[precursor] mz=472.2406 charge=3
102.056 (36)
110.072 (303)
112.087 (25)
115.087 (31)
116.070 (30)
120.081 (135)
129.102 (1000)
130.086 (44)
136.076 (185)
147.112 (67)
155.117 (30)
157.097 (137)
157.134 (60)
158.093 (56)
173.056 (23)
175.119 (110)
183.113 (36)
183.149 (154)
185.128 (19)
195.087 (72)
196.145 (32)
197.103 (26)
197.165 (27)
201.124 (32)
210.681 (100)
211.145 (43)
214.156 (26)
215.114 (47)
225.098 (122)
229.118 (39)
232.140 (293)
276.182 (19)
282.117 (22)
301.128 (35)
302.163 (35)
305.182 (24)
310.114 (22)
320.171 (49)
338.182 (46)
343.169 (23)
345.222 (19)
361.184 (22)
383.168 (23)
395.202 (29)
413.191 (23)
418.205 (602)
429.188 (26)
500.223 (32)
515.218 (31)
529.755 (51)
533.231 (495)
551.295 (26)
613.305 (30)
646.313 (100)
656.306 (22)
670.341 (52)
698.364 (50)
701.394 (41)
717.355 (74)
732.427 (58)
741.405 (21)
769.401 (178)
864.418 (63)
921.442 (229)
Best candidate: GVLSHGFALDGEGR [0.99]
Theoretical neutral mass: 1413.7001 Da | Explained intensity: 81% | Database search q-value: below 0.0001 | Taxon: Bacillus subtilis | Precursor neutral mass: 1413.700 Da
Annotated peaks: y1 = 175.119; y2 = 232.140; y3 = 361.184; y4 = 418.205; y5 = 533.231; y6 = 646.313; y7 = 717.355; y8 = 864.418; y9 = 921.442; y10++ = 529.755; b2 = 157.097; b6 = 551.295; b7 = 698.364; b8 = 769.401; y1-NH3 = 158.093; y2-NH3 = 215.114; y3-H2O = 343.169; y5-H2O = 515.218; y13-H2O++ = 670.341; a2 = 129.102; a8 = 741.405; internal AL-CO = 157.134; internal DG = 173.056; internal LS-H2O = 183.113; internal AL = 185.128; internal HG = 195.087; internal SH-CO = 197.103; internal LS = 201.124; internal SH = 225.098; internal LD = 229.118; internal SHG = 282.117; internal LSH-H2O = 320.171; internal LSH = 338.182; internal LSHG = 395.202; internal HGFA = 413.191; internal SHGF = 429.188; E immonium = 102.056; H immonium = 110.072; R-NH3 immonium = 112.087; F immonium = 120.081

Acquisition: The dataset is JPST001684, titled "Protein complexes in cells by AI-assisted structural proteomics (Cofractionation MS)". The sample originates from Bacillus subtilis subsp. subtilis str. 168. Sample conditions: strain: 168. The protease here was trypsin. Spectra were acquired on Q Exactive.